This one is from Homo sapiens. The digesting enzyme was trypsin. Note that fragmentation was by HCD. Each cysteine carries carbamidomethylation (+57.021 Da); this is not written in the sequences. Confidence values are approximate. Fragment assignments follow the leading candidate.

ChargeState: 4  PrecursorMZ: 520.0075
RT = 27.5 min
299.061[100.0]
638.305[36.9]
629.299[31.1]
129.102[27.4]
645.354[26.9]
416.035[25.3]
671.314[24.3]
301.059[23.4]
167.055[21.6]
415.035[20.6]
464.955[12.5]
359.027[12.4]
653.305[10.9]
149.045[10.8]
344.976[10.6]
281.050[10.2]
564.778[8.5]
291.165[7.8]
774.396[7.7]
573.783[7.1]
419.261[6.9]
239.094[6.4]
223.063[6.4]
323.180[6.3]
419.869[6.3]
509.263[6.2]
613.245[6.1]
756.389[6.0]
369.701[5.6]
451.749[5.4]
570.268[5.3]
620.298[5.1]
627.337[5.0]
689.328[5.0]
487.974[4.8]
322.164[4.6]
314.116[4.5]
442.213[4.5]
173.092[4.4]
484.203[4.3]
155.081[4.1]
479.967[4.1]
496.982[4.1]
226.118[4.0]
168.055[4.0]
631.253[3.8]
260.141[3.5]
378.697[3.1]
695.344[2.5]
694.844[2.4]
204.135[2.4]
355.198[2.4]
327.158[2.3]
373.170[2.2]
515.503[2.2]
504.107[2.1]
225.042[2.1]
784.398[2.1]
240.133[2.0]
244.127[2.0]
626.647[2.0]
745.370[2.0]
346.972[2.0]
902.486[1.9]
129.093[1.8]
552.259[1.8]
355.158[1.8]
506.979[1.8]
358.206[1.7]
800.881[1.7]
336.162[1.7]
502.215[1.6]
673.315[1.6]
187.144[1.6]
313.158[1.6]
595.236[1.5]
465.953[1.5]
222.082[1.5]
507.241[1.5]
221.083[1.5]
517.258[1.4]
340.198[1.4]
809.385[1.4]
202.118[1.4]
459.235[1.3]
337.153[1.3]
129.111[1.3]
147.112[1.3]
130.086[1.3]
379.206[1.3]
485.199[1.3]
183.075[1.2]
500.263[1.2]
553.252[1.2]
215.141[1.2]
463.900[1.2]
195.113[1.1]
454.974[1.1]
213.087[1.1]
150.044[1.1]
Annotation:
y11²⁺	638.305
y11-H2O²⁺	629.299
y1-H2O	129.102
y6	645.354
b6-H2O	671.314
y10-H2O²⁺	564.778
y3	291.165
y7	774.396
y10²⁺	573.783
y4	419.261
y6²⁺	323.180
y9²⁺	509.263
y7-H2O	756.389
y8²⁺	451.749
b5-H2O	570.268
b6	689.328
b3-H2O	314.116
b4-H2O	442.213
a2	173.092
y7-H2O²⁺	378.697
y12²⁺ iso1	695.344
y12²⁺	694.844
y2	204.135
KEP internal	355.198
EDK internal	373.170
p-H2O⁴⁺	515.503
b7-H2O	784.398
y13²⁺	745.370
y8	902.486
EDK-H2O internal	355.158
KQT internal	358.206
y14-NH3²⁺	800.881
b6-H2O²⁺	336.162
EEDK internal	502.215
KQT-H2O internal	340.198
AMKQ internal	459.235
y1	147.112
y1-NH3	130.086
b2-H2O	183.075
Candidates: {"EAMKQTIEEDKEPEKSGK": "99%"}
Modifications: none
Molecular formula: C86H145N23O34S
Monoisotopic mass: 2076.0045 Da
Backbone bonds with an ion: 12 of 17
Protein: Protein PALS1 (PALS1, Q8N3R9)
Stretches of unproven order: E1-Q5, P13-E14